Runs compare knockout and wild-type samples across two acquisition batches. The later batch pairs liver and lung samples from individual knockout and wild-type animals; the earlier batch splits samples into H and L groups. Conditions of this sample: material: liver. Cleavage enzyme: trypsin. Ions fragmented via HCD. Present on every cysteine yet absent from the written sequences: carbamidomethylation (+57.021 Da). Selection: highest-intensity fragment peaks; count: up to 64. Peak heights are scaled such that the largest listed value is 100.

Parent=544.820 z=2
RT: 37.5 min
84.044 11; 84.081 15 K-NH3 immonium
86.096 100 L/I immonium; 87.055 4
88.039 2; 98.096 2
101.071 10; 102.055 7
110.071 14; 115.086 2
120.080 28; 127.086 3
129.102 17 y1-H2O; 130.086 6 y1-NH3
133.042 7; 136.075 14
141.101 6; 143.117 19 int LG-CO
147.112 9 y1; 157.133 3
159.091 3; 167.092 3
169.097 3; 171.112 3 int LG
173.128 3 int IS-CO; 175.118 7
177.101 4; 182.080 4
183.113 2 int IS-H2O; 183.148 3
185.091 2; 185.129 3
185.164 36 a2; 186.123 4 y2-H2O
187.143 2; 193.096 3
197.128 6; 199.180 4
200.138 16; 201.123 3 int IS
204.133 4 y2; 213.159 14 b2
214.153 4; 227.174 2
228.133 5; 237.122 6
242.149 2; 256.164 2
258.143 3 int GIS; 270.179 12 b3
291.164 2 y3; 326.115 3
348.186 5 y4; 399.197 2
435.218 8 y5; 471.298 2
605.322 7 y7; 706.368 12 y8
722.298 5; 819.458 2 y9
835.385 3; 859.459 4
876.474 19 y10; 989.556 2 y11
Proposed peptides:
1) VLGLTGISGSGK (prob. 98%)
Modifications: none
Theoretical neutral mass: 1087.6237 Da
Intensity explained: 59%
Bonds covered: 10 of 11
Measured neutral mass: 1087.625 Da
Peptide ends: one end was not made by the enzyme
Order taken from the database: G6-I7